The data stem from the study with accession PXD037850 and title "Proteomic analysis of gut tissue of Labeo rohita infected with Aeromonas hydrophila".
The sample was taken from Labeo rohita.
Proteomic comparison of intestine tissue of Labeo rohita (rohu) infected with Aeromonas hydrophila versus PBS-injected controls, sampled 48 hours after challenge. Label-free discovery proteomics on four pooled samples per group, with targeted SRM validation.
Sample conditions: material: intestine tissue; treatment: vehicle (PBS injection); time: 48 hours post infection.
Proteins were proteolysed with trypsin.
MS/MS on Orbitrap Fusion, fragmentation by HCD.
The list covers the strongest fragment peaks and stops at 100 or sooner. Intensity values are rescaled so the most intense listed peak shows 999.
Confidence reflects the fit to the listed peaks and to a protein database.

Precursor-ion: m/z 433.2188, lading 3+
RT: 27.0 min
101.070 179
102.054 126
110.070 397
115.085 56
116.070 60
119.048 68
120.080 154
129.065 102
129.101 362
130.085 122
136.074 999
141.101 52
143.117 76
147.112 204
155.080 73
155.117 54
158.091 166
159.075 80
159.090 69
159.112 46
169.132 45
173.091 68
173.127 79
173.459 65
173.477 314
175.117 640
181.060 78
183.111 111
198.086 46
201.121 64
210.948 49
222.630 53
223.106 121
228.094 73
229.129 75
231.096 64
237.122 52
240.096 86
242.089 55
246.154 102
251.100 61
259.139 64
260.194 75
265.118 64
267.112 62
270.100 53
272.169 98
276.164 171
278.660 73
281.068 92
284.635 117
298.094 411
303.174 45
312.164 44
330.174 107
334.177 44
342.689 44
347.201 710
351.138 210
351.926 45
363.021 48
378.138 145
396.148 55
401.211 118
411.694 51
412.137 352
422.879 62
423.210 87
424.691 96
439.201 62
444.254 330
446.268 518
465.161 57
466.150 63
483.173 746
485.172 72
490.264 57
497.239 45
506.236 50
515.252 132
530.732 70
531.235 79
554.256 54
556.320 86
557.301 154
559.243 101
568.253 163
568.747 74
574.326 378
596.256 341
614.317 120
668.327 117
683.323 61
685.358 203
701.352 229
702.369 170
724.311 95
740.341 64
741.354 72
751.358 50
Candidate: C[+57.0215]HNALQQVTAR
Match probability: 0.99
Mass error: -0.9 ppm | Cleavages seen: 9 of 10 | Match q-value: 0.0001 | Protein's organism: Labeo rohita | Neutral mass: 1296.635 Da
Assigned peaks:
101.07 immonium Q
110.07 immonium H
155.08 internal TA-18
158.09 y1-17
173.09 internal TA
173.13 internal VT-28
175.12 y1
183.11 internal VT-18
201.12 internal VT
229.13 y2-17
242.09 b4^2
246.15 y2
270.10 a2
278.66 y5-18^2
298.09 b2
330.17 y3-17
342.69 y6-18^2
347.20 y3
412.14 b3
446.27 y4
465.16 b4-18
466.15 b4-17
483.17 b4
556.32 y5-18
557.30 y5-17
574.33 y5
596.26 b5
685.36 y6-17
724.31 b6
Another precursor seems to contribute: YSVNPER, 2+, precursor 432.71. Ions: b2 251.10, y3 401.21, y4 515.25, y5 614.32, y6 701.35